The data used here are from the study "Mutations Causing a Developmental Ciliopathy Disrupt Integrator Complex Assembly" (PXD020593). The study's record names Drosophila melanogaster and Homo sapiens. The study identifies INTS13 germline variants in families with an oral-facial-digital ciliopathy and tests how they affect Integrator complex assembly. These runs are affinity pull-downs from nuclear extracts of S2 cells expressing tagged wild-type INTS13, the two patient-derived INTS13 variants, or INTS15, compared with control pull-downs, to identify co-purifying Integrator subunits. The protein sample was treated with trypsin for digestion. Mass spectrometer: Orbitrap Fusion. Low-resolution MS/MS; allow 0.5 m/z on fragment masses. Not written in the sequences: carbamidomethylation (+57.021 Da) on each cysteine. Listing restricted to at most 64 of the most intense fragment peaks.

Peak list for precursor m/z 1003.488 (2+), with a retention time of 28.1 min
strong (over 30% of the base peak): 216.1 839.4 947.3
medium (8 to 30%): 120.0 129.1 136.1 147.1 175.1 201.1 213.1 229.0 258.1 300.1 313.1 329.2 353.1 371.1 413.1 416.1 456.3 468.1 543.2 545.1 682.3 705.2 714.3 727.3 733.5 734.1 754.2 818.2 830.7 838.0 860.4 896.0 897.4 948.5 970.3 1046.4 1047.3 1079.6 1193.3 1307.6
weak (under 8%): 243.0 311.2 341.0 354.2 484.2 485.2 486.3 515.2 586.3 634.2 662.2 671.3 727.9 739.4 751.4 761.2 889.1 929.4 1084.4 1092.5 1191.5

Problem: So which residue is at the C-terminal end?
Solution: Arginine (R).

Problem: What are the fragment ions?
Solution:
mz,ion
120.0,F immonium
175.1,y1
216.1,b2
311.2,b3-H2O
329.2,b3
416.1,y3
545.1,y4
671.3,a7
705.2,y5
733.5,y12++
818.2,y6
839.4,y14++
896.0,y15++
929.4,y7-H2O
947.3,y7
948.5,y7 iso1
1046.4,y8
1047.3,y8 iso1
1193.3,y9
1307.6,y10

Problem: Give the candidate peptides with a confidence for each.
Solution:
1. SQLPDSANFVELCELQR [0.99]